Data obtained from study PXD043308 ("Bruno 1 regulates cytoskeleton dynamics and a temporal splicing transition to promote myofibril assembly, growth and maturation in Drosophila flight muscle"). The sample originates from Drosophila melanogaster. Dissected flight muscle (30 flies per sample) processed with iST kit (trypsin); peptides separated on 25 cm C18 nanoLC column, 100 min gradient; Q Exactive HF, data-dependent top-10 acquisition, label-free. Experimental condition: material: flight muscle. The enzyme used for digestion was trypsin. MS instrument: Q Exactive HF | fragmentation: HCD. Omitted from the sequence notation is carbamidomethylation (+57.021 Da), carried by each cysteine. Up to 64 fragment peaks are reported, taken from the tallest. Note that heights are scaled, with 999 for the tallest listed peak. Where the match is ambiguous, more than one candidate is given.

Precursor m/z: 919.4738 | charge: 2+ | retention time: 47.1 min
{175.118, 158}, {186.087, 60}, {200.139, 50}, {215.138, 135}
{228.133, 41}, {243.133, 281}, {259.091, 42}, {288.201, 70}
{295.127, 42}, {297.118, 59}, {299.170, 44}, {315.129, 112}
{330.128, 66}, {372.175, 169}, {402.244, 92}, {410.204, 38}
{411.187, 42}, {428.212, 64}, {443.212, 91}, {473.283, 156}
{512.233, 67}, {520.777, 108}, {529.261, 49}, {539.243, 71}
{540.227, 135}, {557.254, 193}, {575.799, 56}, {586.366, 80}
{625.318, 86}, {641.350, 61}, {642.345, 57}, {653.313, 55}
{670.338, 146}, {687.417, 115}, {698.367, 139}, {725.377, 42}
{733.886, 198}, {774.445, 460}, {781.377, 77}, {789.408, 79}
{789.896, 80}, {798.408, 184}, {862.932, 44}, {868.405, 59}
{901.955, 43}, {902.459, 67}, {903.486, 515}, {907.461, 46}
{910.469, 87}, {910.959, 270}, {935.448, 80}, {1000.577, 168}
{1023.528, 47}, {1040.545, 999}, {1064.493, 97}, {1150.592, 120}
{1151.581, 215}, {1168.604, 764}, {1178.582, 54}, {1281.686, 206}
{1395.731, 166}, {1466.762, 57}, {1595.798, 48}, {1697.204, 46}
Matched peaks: 175.118 [y1] | 288.201 [y2] | 402.244 [y3] | 473.283 [y4] | 586.366 [y5] | 687.417 [y6] | 774.445 [y7] | 903.486 [y8] | 1040.545 [y9] | 520.777 [y9 2+] | 1168.604 [y10] | 1281.686 [y11] | 641.350 [y11 2+] | 1395.731 [y12] | 698.367 [y12 2+] | 1466.762 [y13] | 733.886 [y13 2+] | 1595.798 [y14] | 862.932 [y15 2+] | 243.133 [b2] | 372.175 [b3] | 443.212 [b4] | 557.254 [b5] | 670.338 [b6] | 935.448 [b8] | 1064.493 [b9] | 1023.528 [y9-NH3] | 1150.592 [y10-H2O] | 1151.581 [y10-NH3] | 575.799 [y10-H2O 2+] | 725.377 [y13-NH3 2+] | 789.408 [y14-H2O 2+] | 789.896 [y14-NH3 2+] | 539.243 [b5-H2O] | 540.227 [b5-NH3] | 653.313 [b6-NH3] | 781.377 [b7-NH3] | 215.138 [a2] | 529.261 [a5] | 642.345 [a6] | 907.461 [a8] | 910.469 [precursor-H2O 2+] | 910.959 [precursor-NH3 2+] | 186.087 [internal-AN] | 200.139 [internal-NI-CO] | 228.133 [internal-NI] | 259.091 [internal-EE] | 297.118 [internal-EAN-H2O] | 299.170 [internal-ANI] | 315.129 [internal-EAN] | 330.128 [internal-EEA] | 428.212 [internal-EANI]
Proposed peptides:
#1 LEEANIQHESTLANLR (firm)
PTMs: none
Mass error: +0.0 ppm
Matched intensity: 90%
Bonds covered: 15 of 15
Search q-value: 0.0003